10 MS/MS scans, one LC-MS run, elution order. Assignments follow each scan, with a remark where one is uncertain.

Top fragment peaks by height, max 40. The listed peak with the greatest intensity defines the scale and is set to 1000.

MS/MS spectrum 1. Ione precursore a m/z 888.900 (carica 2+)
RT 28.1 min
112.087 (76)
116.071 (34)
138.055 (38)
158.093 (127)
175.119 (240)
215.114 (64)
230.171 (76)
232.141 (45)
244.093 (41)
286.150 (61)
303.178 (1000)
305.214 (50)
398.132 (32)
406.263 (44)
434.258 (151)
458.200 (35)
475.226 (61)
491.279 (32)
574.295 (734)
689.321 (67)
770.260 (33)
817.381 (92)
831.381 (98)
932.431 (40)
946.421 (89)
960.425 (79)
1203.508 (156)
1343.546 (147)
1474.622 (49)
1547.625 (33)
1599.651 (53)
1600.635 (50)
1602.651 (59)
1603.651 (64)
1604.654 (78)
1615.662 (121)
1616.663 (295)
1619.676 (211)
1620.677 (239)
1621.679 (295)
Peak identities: y1 at 175.12 | y2 at 232.14 | y3 at 303.18 | y5 at 475.23 | y6 at 574.30 | y7 at 689.32 | y8 at 817.38 | y9 at 946.42 | y14 at 1343.55 | b1 at 434.26 | b2 at 491.28 | b6 at 831.38 | b7 at 960.43 | b9 at 1203.51 | b12 at 1474.62 | y1-17 at 158.09 | y2-17 at 215.11 | y3-17 at 286.15 | y5-17 at 458.20 | a1 at 406.26 | a7 at 932.43 | QD internal at 244.09 | imm R-17 at 112.09 | tag ion at 305.21
Top hit: (tmtpro)-EGGD(-h2o)GEEQDVGDAGR - 0.75; else (tmtpro)-EGGDGE(-h2o)EQDVGDAGR - 0.10
The doubt is over which residue is modified.

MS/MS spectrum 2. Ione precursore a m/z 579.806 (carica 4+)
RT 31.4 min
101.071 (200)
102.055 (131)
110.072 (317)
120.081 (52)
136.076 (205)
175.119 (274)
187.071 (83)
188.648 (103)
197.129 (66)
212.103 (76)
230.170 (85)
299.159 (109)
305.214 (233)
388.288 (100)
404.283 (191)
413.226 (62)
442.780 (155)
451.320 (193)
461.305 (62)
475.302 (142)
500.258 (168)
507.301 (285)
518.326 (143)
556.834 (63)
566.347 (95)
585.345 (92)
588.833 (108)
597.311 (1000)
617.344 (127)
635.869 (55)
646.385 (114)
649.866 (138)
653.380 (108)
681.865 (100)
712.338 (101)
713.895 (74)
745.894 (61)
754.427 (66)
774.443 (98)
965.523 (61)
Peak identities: y1 at 175.12 | y3 at 413.23 | y4 at 500.26 | y5 at 597.31 | y5(2+) at 299.16 | y6 at 712.34 | b2(2+) at 442.78 | b3(2+) at 507.30 | b4(2+) at 588.83 | b5(2+) at 617.34 | b6(2+) at 681.87 | b7(2+) at 745.89 | GE internal at 187.07 | imm Q at 101.07 | imm E at 102.06 | imm H at 110.07 | imm Y at 136.08 | tag ion at 305.21
Top hit: (tmtpro)-M(ox)K(tmtpro)EYGEQIDPSTHR isolated at M+1 - 0.99
Calculated mass: 2314.1873 Da

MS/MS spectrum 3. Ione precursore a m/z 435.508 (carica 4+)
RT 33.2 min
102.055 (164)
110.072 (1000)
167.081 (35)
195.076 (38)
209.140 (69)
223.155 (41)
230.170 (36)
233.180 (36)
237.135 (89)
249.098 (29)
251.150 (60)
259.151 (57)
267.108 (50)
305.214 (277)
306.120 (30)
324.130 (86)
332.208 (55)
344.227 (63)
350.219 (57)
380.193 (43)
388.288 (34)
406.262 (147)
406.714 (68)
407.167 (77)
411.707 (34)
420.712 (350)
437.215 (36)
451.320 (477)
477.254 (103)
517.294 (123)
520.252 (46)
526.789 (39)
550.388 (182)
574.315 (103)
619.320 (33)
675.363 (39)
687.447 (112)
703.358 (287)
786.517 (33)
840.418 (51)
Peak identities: y1 at 451.32 | y2 at 550.39 | y3 at 687.45 | y3(2+) at 344.23 | y4 at 786.52 | b2 at 517.29 | b3 at 574.32 | b4 at 703.36 | b5 at 840.42 | b5(2+) at 420.71 | b6(2+) at 477.25 | b7(2+) at 526.79 | b5-18(2+) at 411.71 | a1 at 406.26 | a4 at 675.36 | VH-28 internal at 209.14 | HL-28 internal at 223.16 | VH internal at 237.14 | EH-18 internal at 249.10 | HL internal at 251.15 | EH internal at 267.11 | GEH-18 internal at 306.12 | GEH internal at 324.13 | HLV internal at 350.22 | EHL internal at 380.19 | T(-h2o)GEH internal at 407.17 | GEHL internal at 437.22 | imm E at 102.06 | imm H at 110.07 | tag ion at 305.21
Top hit: (tmtpro)-ET(-h2o)GEHLVHVK(tmtpro) - 0.80; else (tmtpro)-E(-h2o)TGEHLVHVK(tmtpro) - 0.05
The doubt is over which residue is modified.

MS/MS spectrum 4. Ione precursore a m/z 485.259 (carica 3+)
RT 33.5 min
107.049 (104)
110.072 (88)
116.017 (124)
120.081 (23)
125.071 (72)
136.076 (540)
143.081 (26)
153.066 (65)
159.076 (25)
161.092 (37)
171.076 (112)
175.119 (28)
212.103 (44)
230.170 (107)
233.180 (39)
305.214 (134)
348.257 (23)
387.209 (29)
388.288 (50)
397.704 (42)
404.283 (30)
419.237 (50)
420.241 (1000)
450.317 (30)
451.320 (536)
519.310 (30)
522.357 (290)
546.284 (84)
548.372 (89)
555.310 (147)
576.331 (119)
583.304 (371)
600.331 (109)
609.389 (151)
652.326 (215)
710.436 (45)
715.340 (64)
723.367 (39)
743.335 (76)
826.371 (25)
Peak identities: y1 at 451.32 | y2 at 522.36 | y3 at 609.39 | y4 at 710.44 | b1 at 420.24 | b2 at 583.30 | b3 at 743.34 | b4-18 at 826.37 | a2 at 555.31 | a3 at 715.34 | SA internal at 159.08 | imm Y at 136.08 | tag ion at 305.21
Top hit: (tmtpro)-DYC(cam)TSAK(tmtpro) isolated at M+1 - 0.99
Calculated mass: 1451.7576 Da

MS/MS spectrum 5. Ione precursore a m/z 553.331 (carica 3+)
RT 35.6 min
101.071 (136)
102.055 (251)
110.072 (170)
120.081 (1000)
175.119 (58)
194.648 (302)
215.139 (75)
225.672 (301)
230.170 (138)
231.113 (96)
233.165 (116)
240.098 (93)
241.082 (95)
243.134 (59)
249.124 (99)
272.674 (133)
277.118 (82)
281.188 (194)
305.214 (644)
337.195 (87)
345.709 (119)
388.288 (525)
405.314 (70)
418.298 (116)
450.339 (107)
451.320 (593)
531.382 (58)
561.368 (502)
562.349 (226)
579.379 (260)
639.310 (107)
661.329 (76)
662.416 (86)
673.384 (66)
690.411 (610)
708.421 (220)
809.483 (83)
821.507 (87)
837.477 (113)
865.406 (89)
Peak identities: y1 at 451.32 | y2 at 579.38 | y3 at 708.42 | y4 at 821.51 | b2 at 561.37 | b2(2+) at 281.19 | b3 at 690.41 | b3(2+) at 345.71 | b4 at 837.48 | y2-17 at 562.35 | b2-17(2+) at 272.67 | b3-17 at 673.38 | b3-17(2+) at 337.20 | a1 at 405.31 | a3 at 662.42 | a4 at 809.48 | LE-28 internal at 215.14 | LE internal at 243.13 | EF-28 internal at 249.12 | EF internal at 277.12 | imm Q at 101.07 | imm E at 102.06 | imm F at 120.08 | tag ion at 305.21
Top hit: K(tmtpro)QEFLEQK(tmtpro) - 0.85; else (tmtpro)-KQEFLEQK(tmtpro) - 0.05
The doubt is over which residue is modified.
Calculated mass: 1656.9696 Da

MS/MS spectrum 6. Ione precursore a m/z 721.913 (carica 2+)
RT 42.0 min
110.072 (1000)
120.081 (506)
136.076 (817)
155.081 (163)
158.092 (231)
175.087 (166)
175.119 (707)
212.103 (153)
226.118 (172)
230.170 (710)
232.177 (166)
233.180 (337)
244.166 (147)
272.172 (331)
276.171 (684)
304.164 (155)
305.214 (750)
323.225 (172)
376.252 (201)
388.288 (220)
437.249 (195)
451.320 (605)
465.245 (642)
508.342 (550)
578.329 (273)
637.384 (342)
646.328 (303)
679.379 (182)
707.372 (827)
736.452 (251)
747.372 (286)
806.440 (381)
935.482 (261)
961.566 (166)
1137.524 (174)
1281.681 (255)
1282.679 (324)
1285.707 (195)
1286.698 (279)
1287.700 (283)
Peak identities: y1 at 451.32 | y2 at 508.34 | y3 at 637.38 | y4 at 736.45 | b1 at 465.25 | b2 at 578.33 | b3 at 707.37 | b4 at 806.44 | b5 at 935.48 | a1 at 437.25 | a3 at 679.38 | tag ion at 305.21
Top hit: (tmtpro)-C(cam)LEVEGK(tmtpro) - 0.99
Calculated mass: 1441.8096 Da
Termini: one end was not made by the enzyme

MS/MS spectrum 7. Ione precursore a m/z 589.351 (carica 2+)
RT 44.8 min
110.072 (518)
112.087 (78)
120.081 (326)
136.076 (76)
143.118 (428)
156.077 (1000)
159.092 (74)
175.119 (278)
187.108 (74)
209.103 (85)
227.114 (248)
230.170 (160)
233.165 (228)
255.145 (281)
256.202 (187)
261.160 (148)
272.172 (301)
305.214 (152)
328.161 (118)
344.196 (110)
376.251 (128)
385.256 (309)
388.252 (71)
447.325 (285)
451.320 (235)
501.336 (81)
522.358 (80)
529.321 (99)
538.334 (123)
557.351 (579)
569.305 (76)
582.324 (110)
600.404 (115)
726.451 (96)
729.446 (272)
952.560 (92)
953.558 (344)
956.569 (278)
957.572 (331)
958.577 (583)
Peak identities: y1 at 175.12 | y2 at 272.17 | y3 at 385.26 | y6 at 726.45 | y2-17 at 255.15 | b2-64 at 501.34 | b3-64 at 600.40 | b4-64 at 729.45 | precursor-64(2+) at 557.35 | imm R-17 at 112.09 | tag ion at 305.21
Top hit: (tmtpro)-M(ox)IVEIPR - 0.75

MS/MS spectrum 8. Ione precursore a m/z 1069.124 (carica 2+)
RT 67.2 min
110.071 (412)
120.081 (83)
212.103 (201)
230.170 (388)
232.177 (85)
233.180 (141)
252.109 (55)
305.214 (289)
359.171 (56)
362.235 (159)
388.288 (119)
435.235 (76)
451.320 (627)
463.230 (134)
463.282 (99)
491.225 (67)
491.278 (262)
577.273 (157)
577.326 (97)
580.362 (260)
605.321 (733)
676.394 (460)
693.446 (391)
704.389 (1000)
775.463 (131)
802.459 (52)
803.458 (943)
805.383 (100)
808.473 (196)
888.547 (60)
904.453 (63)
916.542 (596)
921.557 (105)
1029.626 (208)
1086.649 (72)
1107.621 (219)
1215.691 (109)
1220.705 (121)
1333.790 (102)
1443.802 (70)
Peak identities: y1 at 451.32 | y2 at 580.36 | y3 at 693.45 | y4 at 808.47 | y5 at 921.56 | y7 at 1107.62 | y8 at 1220.71 | y9 at 1333.79 | b1 at 362.24 | b2 at 491.28 | b3 at 605.32 | b4 at 704.39 | b5 at 803.46 | b6 at 916.54 | b7 at 1029.63 | b8 at 1086.65 | b9 at 1215.69 | b11 at 1443.80 | a2 at 463.28 | a3 at 577.33 | a4 at 676.39 | a5 at 775.46 | a6 at 888.55 | tag ion at 305.21
Top hit: (tmtpro)-GENVVLLGEIDLEK(tmtpro) isolated at M+1 - 0.99
Calculated mass: 2135.2335 Da

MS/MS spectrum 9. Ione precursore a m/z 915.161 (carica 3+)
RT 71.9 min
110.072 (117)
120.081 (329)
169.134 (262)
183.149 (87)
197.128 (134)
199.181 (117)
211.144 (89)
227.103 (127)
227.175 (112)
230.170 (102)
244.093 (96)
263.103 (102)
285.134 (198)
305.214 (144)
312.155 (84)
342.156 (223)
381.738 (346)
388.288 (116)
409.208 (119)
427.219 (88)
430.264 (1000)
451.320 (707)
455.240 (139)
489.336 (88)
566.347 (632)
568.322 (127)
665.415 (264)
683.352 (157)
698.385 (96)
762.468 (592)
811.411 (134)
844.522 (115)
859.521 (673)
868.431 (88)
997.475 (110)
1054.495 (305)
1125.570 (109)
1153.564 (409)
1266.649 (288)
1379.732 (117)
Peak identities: y1 at 451.32 | b3 at 683.35 | b8 at 1153.56 | b9 at 1266.65 | a8 at 1125.57 | imm F at 120.08 | tag ion at 305.21
Top hit: (tmtpro)-AC(cam)FGGNIELFVFFNGALEK(tmtpro) isolated at M+2 - 0.60

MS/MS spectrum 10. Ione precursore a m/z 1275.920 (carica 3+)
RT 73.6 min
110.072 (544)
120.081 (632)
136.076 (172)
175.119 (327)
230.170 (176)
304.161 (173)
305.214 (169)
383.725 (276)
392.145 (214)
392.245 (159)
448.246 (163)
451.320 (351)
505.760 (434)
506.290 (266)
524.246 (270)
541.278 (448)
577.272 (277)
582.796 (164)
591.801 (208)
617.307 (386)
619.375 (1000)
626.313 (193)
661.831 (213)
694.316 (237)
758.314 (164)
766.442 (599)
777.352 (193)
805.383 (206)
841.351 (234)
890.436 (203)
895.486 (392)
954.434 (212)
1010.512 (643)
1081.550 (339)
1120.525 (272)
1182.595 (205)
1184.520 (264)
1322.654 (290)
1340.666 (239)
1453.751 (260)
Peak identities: y1 at 175.12 | y2 at 304.16 | y4 at 524.25 | y6 at 758.31 | b1 at 392.25 | b2 at 506.29 | b3 at 619.38 | b4 at 766.44 | b5 at 895.49 | b6 at 1010.51 | b7 at 1081.55 | b8 at 1182.60 | b10 at 1340.67 | b11 at 1453.75 | y6-64 at 694.32 | b10-18 at 1322.65 | FED internal at 392.15 | imm F at 120.08 | imm Y at 136.08 | tag ion at 305.21
Top hit: (tmtpro)-SNLFEDATSALVTGQSYENMVTEIM(diox)SM(ox)GYER - 0.35

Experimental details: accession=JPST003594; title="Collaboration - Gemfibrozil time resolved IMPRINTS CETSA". The specimen is from Homo sapiens. Experimental condition: strain: PC3; fraction: 8. Proteins were cut into peptides with trypsin. Instrument: Q Exactive, HCD.